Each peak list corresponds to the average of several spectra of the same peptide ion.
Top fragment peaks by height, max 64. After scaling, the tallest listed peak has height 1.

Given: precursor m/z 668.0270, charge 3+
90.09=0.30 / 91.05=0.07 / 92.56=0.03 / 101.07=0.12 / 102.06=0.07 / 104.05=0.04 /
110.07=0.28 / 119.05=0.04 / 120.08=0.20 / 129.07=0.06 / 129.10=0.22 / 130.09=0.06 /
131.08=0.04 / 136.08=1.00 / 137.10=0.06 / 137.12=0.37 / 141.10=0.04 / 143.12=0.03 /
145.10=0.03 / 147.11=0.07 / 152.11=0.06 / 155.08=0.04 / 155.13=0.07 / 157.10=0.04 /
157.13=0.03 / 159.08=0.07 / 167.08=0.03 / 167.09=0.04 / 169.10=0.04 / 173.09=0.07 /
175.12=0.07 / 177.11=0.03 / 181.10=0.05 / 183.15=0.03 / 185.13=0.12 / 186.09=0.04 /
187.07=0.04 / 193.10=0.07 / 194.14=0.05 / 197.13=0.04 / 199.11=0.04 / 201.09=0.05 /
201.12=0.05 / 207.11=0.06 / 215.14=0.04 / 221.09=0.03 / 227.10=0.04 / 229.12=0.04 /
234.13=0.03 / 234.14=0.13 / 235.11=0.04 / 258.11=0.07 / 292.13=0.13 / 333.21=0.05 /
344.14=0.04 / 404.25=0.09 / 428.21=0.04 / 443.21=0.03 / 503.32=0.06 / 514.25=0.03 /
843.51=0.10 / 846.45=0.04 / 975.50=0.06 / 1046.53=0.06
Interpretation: R(+10)CIVAKAGFAEDEVVAVSK, high
Calculated monoisotopic mass: 2001.0593 Da
Backbone bonds with an ion: 8 of 18
What each peak is:
90.09=0.30 "?" / 91.05=0.07 "?" / 92.56=0.03 "?" / 101.07=0.12 "?" / 102.06=0.07 "imm(E)" / 104.05=0.04 "?" /
110.07=0.28 "?" / 119.05=0.04 "?" / 120.08=0.20 "imm(F)" / 129.07=0.06 "?" / 129.10=0.22 "y1-H2O" / 130.09=0.06 "y1-NH3" /
131.08=0.04 "?" / 136.08=1.00 "?" / 137.10=0.06 "?" / 137.12=0.37 "?" / 141.10=0.04 "?" / 143.12=0.03 "?" /
145.10=0.03 "?" / 147.11=0.07 "y1" / 152.11=0.06 "?" / 155.08=0.04 "?" / 155.13=0.07 "?" / 157.10=0.04 "?" /
157.13=0.03 "?" / 159.08=0.07 "?" / 167.08=0.03 "?" / 167.09=0.04 "?" / 169.10=0.04 "?" / 173.09=0.07 "?" /
175.12=0.07 "?" / 177.11=0.03 "?" / 181.10=0.05 "?" / 183.15=0.03 "?" / 185.13=0.12 "?" / 186.09=0.04 "?" /
187.07=0.04 "?" / 193.10=0.07 "?" / 194.14=0.05 "?" / 197.13=0.04 "?" / 199.11=0.04 "?" / 201.09=0.05 "?" /
201.12=0.05 "?" / 207.11=0.06 "?" / 215.14=0.04 "?" / 221.09=0.03 "?" / 227.10=0.04 "?" / 229.12=0.04 "?" /
234.13=0.03 "?" / 234.14=0.13 "y2" / 235.11=0.04 "?" / 258.11=0.07 "?" / 292.13=0.13 "?" / 333.21=0.05 "y3" /
344.14=0.04 "?" / 404.25=0.09 "y4" / 428.21=0.04 "?" / 443.21=0.03 "?" / 503.32=0.06 "y5" / 514.25=0.03 "?" /
843.51=0.10 "?" / 846.45=0.04 "y8" / 975.50=0.06 "y9" / 1046.53=0.06 "y10"

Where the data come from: Sample source (organism): Escherichia coli. The peptide ions were fragmented by HCD.